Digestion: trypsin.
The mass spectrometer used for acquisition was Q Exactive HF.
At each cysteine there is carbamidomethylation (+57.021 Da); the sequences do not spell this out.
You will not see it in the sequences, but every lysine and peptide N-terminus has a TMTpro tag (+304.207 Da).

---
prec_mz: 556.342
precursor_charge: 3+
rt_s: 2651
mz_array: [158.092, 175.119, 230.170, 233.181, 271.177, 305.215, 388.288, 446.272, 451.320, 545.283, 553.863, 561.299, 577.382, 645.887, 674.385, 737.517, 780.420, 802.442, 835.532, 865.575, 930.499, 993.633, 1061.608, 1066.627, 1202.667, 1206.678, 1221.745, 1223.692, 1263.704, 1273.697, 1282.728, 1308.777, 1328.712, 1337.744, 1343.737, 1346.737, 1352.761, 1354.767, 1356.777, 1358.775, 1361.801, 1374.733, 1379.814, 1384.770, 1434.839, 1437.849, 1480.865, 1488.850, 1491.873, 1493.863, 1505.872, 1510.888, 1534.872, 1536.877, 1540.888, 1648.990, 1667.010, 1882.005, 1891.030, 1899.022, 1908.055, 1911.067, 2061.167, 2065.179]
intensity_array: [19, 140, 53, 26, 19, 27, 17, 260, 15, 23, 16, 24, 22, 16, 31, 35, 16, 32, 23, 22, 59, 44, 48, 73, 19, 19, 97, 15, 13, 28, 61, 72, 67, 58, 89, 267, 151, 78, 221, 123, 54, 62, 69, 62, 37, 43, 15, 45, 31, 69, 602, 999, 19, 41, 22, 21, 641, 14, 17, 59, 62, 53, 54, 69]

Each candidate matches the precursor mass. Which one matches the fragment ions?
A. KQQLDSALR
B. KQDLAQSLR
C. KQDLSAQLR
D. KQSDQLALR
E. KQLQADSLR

A
A count of matched b and y ions gives 13 for A, 6 for B, 6 for C, 7 for D and 8 for E.

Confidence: almost certain
Ions assigned: 158.09 [y1-NH3], 175.12 [y1], 271.18 [y2-NH3], 305.22 [cleaved tag], 446.27 [y4], 553.86 [b4++], 561.30 [y5], 645.89 [b6-H2O++], 674.39 [y6], 737.52 [b1], 802.44 [y7], 865.58 [b2], 930.50 [y8], 993.63 [b3], 1221.75 [b5], 1308.78 [b6], 1361.80 [b7-H2O], 1379.81 [b7], 1667.01 [precursor]